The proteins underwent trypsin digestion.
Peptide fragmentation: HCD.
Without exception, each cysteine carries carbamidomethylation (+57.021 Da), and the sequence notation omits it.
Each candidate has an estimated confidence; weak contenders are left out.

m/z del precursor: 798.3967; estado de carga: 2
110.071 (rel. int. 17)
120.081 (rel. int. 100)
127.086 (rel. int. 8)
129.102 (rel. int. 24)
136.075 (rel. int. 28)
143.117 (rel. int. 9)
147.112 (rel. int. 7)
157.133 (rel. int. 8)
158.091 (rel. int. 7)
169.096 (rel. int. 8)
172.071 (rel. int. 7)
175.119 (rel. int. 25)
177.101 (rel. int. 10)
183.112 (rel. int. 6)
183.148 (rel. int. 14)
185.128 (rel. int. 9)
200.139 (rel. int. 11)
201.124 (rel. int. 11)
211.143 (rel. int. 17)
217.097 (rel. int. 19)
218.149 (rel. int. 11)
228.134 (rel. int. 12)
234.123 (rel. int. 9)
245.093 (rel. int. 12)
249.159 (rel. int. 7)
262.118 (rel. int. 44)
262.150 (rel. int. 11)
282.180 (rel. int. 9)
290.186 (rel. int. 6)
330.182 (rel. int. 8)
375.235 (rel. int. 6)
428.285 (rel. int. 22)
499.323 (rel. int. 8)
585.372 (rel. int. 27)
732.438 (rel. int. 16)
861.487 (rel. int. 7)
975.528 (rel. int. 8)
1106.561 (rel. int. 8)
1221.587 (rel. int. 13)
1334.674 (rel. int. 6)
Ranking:
#1 FNIDMNEFPILSR, very strong
Modifications: none; Elemental formula: C72H110N18O21S; Theoretical neutral mass: 1594.7814 Da; Backbone bonds with an ion: 10 of 12; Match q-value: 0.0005; Neutral mass: 1594.779 Da; Order not shown by the fragments: F1-N2, P9-I10
Identified fragments: Imm-F at 120.08 | y1-17 at 158.09 | y1 at 175.12 | internal LS-18 at 183.11 | internal PI-28 at 183.15 | internal NI-28 at 200.14 | internal LS at 201.12 | internal PI at 211.14 | internal NI at 228.13 | a2 at 234.12 | b2-17 at 245.09 | b2 at 262.12 | y2 at 262.15 | y3 at 375.24 | y5 at 585.37 | y6 at 732.44 | y7 at 861.49 | y8 at 975.53 | y9 at 1106.56 | y10 at 1221.59 | y11 at 1334.67